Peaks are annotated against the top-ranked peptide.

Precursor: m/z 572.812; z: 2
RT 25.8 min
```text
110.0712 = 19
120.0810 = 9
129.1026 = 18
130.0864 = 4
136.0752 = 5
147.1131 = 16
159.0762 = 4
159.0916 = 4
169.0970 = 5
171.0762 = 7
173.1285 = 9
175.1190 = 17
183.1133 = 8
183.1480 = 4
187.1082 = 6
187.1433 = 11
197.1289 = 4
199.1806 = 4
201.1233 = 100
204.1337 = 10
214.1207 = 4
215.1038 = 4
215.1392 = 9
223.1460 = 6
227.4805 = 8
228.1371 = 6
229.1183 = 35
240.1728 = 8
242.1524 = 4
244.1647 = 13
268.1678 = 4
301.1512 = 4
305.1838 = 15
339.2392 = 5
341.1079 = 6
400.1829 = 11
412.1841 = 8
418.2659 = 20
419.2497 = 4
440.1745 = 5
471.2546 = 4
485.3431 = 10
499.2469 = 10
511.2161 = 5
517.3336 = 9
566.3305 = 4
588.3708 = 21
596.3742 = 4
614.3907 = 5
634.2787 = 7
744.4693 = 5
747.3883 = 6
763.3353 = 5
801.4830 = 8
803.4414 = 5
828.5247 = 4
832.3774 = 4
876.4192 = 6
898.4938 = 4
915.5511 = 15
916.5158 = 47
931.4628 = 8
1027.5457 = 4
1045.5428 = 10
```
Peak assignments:
201.1233 → a2
916.5158 → y10
229.1183 → b2
588.3708 → y6
418.2659 → y4
129.1026 → y1-H2O
147.1131 → y1
305.1838 → y3
187.1433 → int(LT-CO)
204.1337 → y2
1045.5428 → y11
517.3336 → y5
215.1392 → int(LT)
801.4830 → y9
187.1082 → y2-NH3
744.4693 → y8
440.1745 → b5-H2O
214.1207 → int(GGV)
1027.5457 → y11-H2O
159.0762 → int(TG)
898.4938 → y10-H2O
197.1289 → int(LT-H2O)
130.0864 → y1-NH3
Proposed peptides: {"VEN[Deamidated]GGVAVLTGK": "very strong"}
Modified residues: deamidation on N3
Elemental formula: C49H85N13O18
Monoisotopic mass: 1143.6136 Da
Intensity explained: 57%
Protein: Apoptosis-inducing factor 1, mitochondrial (AIFM1, A0AAA9SP56)
Residues: 220-231
Species: Bos taurus
Measured neutral mass: 1143.609 Da

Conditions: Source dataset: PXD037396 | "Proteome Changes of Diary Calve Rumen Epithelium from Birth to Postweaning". Sample from Bos taurus. The sample: strain: Holstein; material: rumen epithelium. The digesting enzyme was trypsin. The peptide ions were fragmented by HCD; the mass spectrometer was Q Exactive HF.